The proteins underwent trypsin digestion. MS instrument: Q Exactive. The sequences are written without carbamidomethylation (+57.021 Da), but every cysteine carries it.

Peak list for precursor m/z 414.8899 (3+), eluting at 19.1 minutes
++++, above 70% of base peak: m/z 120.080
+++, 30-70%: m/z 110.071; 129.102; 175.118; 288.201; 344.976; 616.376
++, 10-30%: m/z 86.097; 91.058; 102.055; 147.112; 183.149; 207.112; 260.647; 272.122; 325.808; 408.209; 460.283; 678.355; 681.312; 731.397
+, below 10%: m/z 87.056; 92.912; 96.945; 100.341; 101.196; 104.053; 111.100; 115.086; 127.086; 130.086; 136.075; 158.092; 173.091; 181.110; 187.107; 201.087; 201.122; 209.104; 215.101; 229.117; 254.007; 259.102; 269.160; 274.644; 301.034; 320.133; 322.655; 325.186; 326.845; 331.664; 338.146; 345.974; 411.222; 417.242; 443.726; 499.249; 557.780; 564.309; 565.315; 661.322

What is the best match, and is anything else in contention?
1. KVEAHNFEIR 0.99

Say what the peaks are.
Imm-L/I = 86.097; Imm-N = 87.056; Imm-E = 102.055; Imm-H = 110.071; Imm-F = 120.080; y1-NH3 = 158.092; EA-CO internal = 173.091; y1 = 175.118; EA internal = 201.087; VE-CO internal = 201.122; AH internal = 209.104; VE internal = 229.117; b5-NH3++ = 274.644; y2 = 288.201; EAH-H2O internal = 320.133; b6-NH3++ = 331.664; EAH internal = 338.146; y6++ = 408.209; b4-NH3 = 411.222; y3 = 417.242; y7++ = 443.726; y8-H2O++ = 499.249; y9++ = 557.780; y4 = 564.309; b5 = 565.315; y5-NH3 = 661.322; y5 = 678.355
Another precursor seems to contribute: VDGVITAR (2+), giving b2 = 215.101; b3 = 272.122; y4 = 460.283; y6 = 616.376; y7 = 731.397